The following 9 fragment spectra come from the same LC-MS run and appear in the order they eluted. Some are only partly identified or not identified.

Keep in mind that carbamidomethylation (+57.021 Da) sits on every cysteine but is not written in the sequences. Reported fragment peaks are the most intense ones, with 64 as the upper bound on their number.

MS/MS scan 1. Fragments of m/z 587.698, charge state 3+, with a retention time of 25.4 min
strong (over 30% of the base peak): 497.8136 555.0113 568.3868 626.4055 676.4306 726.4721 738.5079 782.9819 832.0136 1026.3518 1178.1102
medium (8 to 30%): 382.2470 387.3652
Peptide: VPNVTDVGLKPRPIKK
Probability: 90%
Also possible: n/a
Marked peaks:
  568.3868 y10^2
  676.4306 y12^2
  738.5079 y6
  782.9819 y14^2

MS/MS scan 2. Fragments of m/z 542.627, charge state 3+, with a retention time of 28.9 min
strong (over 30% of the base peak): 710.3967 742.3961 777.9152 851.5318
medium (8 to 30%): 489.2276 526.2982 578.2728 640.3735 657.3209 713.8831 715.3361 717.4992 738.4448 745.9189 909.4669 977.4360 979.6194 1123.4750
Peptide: AAGM[Oxidation]DGQKITYTLIK
Probability: 99%
Also possible: n/a
Marked peaks:
  640.3735 y11^2
  710.3967 y13-CH4SO^2
  713.8831 y12^2
  738.4448 y6
  742.3961 y13^2
  745.9189 y14-CH4SO^2
  777.9152 y14^2
  851.5318 y7
  979.6194 y8

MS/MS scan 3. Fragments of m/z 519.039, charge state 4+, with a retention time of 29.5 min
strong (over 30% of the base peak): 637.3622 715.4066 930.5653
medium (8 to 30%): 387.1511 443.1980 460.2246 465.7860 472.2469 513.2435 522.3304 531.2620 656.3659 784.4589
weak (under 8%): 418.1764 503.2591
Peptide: QAIM[Oxidation]AIGVDDIPSKETLKK
Probability: 90%
Also possible: n/a
Marked peaks:
  387.1511 int GVDD
  443.1980 b4-NH3
  460.2246 b4
  465.7860 y8^2
  522.3304 y9^2
  531.2620 b5
  637.3622 y11^2
  656.3659 int PSKETL
  715.4066 y13^2
  930.5653 y8

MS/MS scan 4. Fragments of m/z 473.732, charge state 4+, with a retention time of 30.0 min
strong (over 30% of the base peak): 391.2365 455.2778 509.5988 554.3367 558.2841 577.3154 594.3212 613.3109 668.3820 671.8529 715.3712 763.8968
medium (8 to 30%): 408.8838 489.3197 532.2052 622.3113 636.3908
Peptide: YSDPSVQADKSHWPFK
Probability: 90%
Also possible: n/a
Marked peaks:
  391.2365 y3
  509.5988 y13^3
  532.2052 b5-H2O
  558.2841 y9^2
  577.3154 y4
  613.3109 y10-H2O^2
  622.3113 y10^2
  671.8529 y11^2
  715.3712 y12^2
  763.8968 y13^2

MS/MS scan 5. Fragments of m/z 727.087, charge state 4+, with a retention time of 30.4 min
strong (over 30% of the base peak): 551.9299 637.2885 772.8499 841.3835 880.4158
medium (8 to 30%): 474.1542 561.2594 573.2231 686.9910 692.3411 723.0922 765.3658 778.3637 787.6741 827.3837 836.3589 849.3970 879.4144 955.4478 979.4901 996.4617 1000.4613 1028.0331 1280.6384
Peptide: FSTNRDDGSFRGFGHVEFASSEEAQK
Probability: 60%
Also possible: n/a
Marked peaks:
  561.2594 b15^3
  637.2885 b17^3
  772.8499 b14^2
  778.3637 y7
  836.3589 b7
  841.3835 b15^2
  849.3970 y8
  955.4478 b17^2
  996.4617 y9

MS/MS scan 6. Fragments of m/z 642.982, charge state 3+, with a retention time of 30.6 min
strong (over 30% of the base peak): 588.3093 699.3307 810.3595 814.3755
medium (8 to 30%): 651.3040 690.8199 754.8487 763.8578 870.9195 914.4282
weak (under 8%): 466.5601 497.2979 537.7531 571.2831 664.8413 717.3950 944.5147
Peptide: VSLTEPPEEEIDPCRR
Probability: 90%
Also possible: n/a
Marked peaks:
  537.7531 y8^2
  571.2831 y4-NH3
  588.3093 y4
  690.8199 y11-NH3^2
  699.3307 y11^2
  754.8487 y12-H2O^2
  763.8578 y12^2
  814.3755 y13^2
  870.9195 y14^2
  914.4282 y15^2

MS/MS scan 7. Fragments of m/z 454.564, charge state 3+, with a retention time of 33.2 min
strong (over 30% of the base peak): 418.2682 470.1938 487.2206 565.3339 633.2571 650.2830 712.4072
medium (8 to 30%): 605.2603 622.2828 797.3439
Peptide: KEDNYFFALSK
Probability: 90%
Also possible: n/a
Marked peaks:
  418.2682 y4
  470.1938 b4-NH3
  487.2206 b4
  565.3339 y5
  622.2828 a5
  633.2571 b5-NH3
  650.2830 b5
  712.4072 y6
  797.3439 b6

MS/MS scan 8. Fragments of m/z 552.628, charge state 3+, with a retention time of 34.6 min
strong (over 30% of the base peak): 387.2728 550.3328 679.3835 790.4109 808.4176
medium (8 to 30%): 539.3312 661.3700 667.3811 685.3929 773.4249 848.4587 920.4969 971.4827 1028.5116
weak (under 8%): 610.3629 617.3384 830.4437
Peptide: EKVSLAGYEEYIVR
Probability: 90%
Also possible: n/a
Marked peaks:
  387.2728 y3
  539.3312 b5-H2O
  550.3328 y4
  610.3629 b6-H2O
  661.3700 y5-H2O
  667.3811 b7-H2O
  679.3835 y5
  685.3929 b7
  790.4109 y6-H2O
  808.4176 y6
  830.4437 b8-H2O
  848.4587 b8
  971.4827 y7
  1028.5116 y8

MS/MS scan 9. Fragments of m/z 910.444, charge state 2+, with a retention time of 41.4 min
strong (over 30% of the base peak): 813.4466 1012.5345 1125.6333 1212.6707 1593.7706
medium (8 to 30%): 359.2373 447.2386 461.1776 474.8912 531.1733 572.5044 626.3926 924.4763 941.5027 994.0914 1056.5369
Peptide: TDDFESLAQPLEDIAR
Probability: 90%
Also possible: n/a
Marked peaks:
  359.2373 y3
  813.4466 y7
  924.4763 y8-NH3
  941.5027 y8
  1012.5345 y9
  1125.6333 y10
  1212.6707 y11

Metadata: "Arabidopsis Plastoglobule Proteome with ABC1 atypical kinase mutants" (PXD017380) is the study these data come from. The sample material stems from Arabidopsis thaliana. The protease used was trypsin. The spectra were recorded on Q Exactive.